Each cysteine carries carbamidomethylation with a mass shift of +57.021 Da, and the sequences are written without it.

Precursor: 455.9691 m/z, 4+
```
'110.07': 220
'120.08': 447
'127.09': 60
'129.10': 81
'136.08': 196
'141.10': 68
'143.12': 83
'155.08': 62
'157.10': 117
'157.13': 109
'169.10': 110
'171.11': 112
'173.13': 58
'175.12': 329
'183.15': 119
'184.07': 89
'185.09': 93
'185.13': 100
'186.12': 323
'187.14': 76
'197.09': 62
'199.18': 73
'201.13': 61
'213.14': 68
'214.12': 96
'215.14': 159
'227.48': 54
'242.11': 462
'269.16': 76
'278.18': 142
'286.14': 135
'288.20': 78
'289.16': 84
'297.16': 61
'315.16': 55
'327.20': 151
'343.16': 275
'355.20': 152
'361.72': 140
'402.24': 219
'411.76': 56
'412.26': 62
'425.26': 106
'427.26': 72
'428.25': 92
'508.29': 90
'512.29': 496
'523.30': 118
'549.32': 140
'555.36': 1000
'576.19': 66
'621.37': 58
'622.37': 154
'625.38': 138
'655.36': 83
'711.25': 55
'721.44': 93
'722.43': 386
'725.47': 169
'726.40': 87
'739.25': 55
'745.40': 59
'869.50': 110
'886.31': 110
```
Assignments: 110.07 is H immonium; 120.08 is F immonium; 136.08 is Y immonium; 175.12 is y1; 186.12 is a2; 197.09 is b2-NH3; 213.14 is y3++; 214.12 is b2; 288.20 is y2; 361.72 is y6++; 425.26 is y3; 512.29 is y4; 576.19 is CYDH internal; 625.38 is y5; 722.43 is y6; 869.50 is y7
Best match: NVCYDHYFPISHIR
Estimated confidence: confident
PTMs: only the fixed ones
Elemental formula: C83H117N23O22S
Error: +0.5 ppm

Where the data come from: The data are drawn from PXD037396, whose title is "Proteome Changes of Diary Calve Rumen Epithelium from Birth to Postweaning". The sample originates from Bos taurus. Experimental condition: strain: Holstein; material: rumen epithelium. Proteins were digested with trypsin. Instrument used: Q Exactive HF. Fragmentation used: HCD.